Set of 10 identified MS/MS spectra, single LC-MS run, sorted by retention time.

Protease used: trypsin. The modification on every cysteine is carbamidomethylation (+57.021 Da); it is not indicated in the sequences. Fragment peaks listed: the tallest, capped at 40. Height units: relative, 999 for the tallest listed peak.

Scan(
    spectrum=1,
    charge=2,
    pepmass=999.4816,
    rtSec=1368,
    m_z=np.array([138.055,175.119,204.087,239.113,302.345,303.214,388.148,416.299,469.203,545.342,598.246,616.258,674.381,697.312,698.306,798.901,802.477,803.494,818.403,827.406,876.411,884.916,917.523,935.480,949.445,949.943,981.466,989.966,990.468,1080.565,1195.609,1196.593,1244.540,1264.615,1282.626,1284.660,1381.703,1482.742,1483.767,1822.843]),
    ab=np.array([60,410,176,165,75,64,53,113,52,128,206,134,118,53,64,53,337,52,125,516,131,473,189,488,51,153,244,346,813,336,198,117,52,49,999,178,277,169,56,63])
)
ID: VEDGNTVSDYDKEEIKR as its M+1 isotope
Estimated confidence: very strong, 99%
Identified fragments:
175.119 → y1
303.214 → y2
416.299 → y3
545.342 → y4
674.381 → y5
802.477 → y6
1080.565 → y8
1195.609 → y9
1282.626 → y10
1381.703 → y11
1482.742 → y12
798.901 → y13^2
827.406 → y14^2
884.916 → y15^2
949.445 → y16^2
616.258 → b6
1822.843 → b16
1264.615 → y10-H2O
818.403 → y14-H2O^2
876.411 → y15-NH3^2
598.246 → b6-H2O
697.312 → b7-H2O
698.306 → b7-NH3
989.966 → prec-H2O^2
990.468 → prec-NH3^2
388.148 → internal DGNT
949.943 → y16^2 13C

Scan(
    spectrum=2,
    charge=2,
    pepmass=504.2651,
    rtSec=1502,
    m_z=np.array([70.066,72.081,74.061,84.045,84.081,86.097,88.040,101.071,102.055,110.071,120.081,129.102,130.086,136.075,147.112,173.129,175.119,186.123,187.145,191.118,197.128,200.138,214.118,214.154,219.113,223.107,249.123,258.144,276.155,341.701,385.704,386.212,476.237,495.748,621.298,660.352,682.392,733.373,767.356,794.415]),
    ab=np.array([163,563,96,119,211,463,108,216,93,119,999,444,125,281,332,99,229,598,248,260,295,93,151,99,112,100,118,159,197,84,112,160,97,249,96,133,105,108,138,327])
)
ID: FAQALAEEK as its M+1 isotope
Estimated confidence: very strong, 99%
Identified fragments:
147.112 → y1
276.155 → y2
476.237 → y4
660.352 → y6
219.113 → b2
129.102 → y1-H2O
130.086 → y1-NH3
258.144 → y2-H2O
385.704 → y7-H2O^2
191.118 → a2
84.045 → imm E-H2O
84.081 → imm K-NH3
86.097 → imm L/I
101.071 → imm Q
102.055 → imm E
120.081 → imm F

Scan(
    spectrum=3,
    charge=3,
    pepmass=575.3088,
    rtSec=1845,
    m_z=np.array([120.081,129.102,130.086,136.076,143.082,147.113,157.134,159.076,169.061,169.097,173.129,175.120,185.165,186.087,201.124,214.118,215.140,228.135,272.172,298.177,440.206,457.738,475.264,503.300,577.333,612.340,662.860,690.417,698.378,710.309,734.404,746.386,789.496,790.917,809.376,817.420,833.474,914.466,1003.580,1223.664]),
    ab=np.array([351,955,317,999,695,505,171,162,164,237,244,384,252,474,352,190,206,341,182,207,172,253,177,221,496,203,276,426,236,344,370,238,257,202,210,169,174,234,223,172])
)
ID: AAANATGYDVVLGTGSKK as its M+1 isotope
Estimated confidence: very strong, 99%
Identified fragments:
147.113 → y1
577.333 → y6
690.417 → y7
1003.580 → y10
1223.664 → y12
612.340 → y12^2
662.860 → y13^2
698.378 → y14^2
790.917 → y16^2
143.082 → b2
214.118 → b3
129.102 → y1-H2O
130.086 → y1-NH3
159.076 → internal TG
186.087 → internal AN
136.076 → imm Y

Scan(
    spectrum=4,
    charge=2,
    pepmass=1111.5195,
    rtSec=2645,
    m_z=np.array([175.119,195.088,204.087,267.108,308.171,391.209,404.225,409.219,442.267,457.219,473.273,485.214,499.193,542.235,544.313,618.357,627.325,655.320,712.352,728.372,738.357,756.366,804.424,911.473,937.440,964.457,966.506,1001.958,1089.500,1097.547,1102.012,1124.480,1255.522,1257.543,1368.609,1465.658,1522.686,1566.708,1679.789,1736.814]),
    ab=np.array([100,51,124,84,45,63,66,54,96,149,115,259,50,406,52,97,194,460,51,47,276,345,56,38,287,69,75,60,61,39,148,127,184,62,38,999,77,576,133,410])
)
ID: AFEHGITPIMCCGETLTQR as its M+1 isotope
Estimated confidence: very strong, 99%
Identified fragments:
175.119 → y1
404.225 → y3
618.357 → y5
804.424 → y7
964.457 → y8
1124.480 → y9
1255.522 → y10
1368.609 → y11
1465.658 → y12
1566.708 → y13
1679.789 → y14
1736.814 → y15
937.440 → y16^2
1001.958 → y17^2
485.214 → b4
542.235 → b5
655.320 → b6
756.366 → b7
966.506 → b9
1097.547 → b10
738.357 → b7-H2O
457.219 → a4
627.325 → a6
728.372 → a7
1102.012 → prec-H2O^2
195.088 → internal HG
267.108 → internal EH
308.171 → internal HGI
409.219 → internal HGIT

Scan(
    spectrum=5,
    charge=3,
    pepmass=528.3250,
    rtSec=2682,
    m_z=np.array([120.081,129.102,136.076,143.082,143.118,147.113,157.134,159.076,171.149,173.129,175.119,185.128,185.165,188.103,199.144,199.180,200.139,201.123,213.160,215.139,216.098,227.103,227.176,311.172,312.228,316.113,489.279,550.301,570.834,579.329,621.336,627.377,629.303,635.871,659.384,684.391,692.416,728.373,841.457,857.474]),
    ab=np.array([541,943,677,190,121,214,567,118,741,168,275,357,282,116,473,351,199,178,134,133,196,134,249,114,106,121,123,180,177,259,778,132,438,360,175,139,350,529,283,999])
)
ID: VVLLTAKPETILER as its M+1 isotope
Estimated confidence: strong, 90%
Identified fragments:
175.119 → y1
857.474 → y7
579.329 → y10^2
635.871 → y11^2
692.416 → y12^2
199.144 → b2
312.228 → b3
171.149 → a2

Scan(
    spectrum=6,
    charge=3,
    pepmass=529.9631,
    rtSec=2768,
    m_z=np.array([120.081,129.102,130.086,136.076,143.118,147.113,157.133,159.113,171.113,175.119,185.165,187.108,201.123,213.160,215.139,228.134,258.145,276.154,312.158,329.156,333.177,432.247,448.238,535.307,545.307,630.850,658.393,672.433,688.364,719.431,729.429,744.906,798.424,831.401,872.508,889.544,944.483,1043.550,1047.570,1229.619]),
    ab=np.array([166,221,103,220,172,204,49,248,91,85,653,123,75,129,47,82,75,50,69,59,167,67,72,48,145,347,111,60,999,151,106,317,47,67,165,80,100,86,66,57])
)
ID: VIDGRPLYELVGEK
Estimated confidence: very strong, 99%
Identified fragments:
147.113 → y1
276.154 → y2
333.177 → y3
432.247 → y4
1047.570 → y9
630.850 → y11^2
688.364 → y12^2
744.906 → y13^2
213.160 → b2
1043.550 → b9
129.102 → y1-H2O
130.086 → y1-NH3
258.145 → y2-H2O
185.165 → a2
329.156 → internal DGR
136.076 → imm Y

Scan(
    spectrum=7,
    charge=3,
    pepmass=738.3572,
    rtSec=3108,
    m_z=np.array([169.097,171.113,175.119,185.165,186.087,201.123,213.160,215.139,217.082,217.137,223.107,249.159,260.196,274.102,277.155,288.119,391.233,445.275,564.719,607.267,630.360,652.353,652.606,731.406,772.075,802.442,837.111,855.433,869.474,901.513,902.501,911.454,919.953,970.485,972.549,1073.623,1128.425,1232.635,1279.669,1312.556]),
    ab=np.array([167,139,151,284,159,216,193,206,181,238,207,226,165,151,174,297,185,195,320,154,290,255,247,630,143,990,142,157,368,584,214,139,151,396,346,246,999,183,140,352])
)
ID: SGETEDSTIADIAVATNAGQIK and a sodium ion in place of a proton (+21.982 Da), position not fixed by the fragments
Estimated confidence: strong, 90%
Identified fragments:
260.196 → y2
445.275 → y4
630.360 → y6
731.406 → y7
802.442 → y8
901.513 → y9
972.549 → y10
855.433 → y17^2
919.953 → y18^2
970.485 → y19^2
274.102 → b3
1128.425 → b11
1312.556 → b13
911.454 → y18-NH3^2
171.113 → internal AV
186.087 → internal NA
215.139 → internal TI
288.119 → internal GET

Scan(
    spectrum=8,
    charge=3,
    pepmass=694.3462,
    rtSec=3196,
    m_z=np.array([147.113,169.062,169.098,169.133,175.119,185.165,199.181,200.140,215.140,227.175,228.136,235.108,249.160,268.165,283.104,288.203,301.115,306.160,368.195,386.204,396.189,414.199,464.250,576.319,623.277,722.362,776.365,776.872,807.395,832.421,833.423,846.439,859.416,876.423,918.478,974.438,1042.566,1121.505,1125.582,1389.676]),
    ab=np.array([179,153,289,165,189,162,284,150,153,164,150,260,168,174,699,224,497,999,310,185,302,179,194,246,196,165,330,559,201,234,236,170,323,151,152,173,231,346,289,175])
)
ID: EGNLIYPAVFDHVTTDMR as its M+3 isotope
Estimated confidence: very strong, 99%
Identified fragments:
175.119 → y1
306.160 → y2
623.277 → y5
859.416 → y7
974.438 → y8
1121.505 → y9
776.365 → y13^2
301.115 → b3
414.199 → b4
169.062 → b2-H2O
283.104 → b3-H2O
396.189 → b4-H2O
386.204 → a4
169.098 → internal PA
199.181 → internal LI-CO
200.140 → internal NL-CO
227.175 → internal LI
228.136 → internal NL
268.165 → internal PAV
776.872 → y13^2 13C

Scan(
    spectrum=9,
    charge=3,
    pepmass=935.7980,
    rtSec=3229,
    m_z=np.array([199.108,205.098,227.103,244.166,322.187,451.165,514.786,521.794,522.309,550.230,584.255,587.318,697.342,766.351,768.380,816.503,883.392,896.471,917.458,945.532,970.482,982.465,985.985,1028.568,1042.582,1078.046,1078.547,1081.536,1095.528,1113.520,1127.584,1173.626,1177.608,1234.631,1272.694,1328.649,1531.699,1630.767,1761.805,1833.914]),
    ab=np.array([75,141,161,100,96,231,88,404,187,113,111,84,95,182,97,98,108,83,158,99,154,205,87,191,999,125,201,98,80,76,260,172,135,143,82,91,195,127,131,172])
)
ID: FGMDVVLAHPEGYDVMPEVEEIAKK as its M+2 isotope
Estimated confidence: very strong, 99%
Identified fragments:
945.532 → y8
1042.582 → y9
521.794 → y9^2
1173.626 → y10
587.318 → y10^2
1272.694 → y11
1833.914 → y16
917.458 → y16^2
985.985 → y17^2
1078.046 → y19^2
1127.584 → y20^2
1234.631 → y22^2
1328.649 → y24^2
205.098 → b2
451.165 → b4
550.230 → b5
970.482 → b9
1531.699 → b14
766.351 → b14^2
1630.767 → b15
1761.805 → b16
199.108 → internal PE-CO
227.103 → internal PE
322.187 → internal LAH
584.255 → internal PEVEE
697.342 → internal PEVEEI
1078.547 → y19^2 13C

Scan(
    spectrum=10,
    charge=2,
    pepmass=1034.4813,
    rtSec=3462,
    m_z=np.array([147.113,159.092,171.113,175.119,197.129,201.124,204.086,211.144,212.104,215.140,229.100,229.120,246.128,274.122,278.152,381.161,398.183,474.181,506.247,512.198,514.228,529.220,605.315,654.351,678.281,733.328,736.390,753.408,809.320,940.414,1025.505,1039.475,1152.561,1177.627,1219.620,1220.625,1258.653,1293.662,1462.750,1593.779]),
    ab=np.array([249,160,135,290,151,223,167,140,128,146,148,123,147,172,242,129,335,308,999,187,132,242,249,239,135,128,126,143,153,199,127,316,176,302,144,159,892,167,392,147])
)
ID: MGGPMMGFPLNTLDVPMMK as its M+1 isotope
Estimated confidence: strong, 90%
Identified fragments:
147.113 → y1
278.152 → y2
506.247 → y4
605.315 → y5
1258.653 → y11
1462.750 → y13
1593.779 → y14
474.181 → b5
809.320 → b8
212.104 → internal GGP